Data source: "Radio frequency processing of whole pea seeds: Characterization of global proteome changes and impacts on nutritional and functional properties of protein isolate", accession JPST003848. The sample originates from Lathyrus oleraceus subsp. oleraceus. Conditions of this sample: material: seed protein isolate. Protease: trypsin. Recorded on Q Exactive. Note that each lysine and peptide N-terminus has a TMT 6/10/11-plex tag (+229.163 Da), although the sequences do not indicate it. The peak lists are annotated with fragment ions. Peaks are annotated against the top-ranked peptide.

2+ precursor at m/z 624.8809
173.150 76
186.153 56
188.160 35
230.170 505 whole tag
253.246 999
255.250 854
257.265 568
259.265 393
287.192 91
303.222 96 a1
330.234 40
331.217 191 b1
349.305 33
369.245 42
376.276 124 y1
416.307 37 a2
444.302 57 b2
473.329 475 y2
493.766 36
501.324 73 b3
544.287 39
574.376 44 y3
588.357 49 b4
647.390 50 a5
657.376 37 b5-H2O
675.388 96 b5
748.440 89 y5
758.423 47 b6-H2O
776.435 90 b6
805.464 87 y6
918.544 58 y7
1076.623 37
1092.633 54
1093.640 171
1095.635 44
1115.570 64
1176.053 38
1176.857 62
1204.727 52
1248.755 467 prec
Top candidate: TLGSSTPK
Estimated confidence: 99%
Mods: only the fixed ones
Calculated mass: 1247.7491 Da
Precursor error: -1.5 ppm
Share of listed intensity explained: 41%
Cleavages seen: 7 of 7
Protein: Histone H2A (KIW84_057001, A0A9D4WZU8)
Residues: 7-14
Neutral mass: 1247.747 Da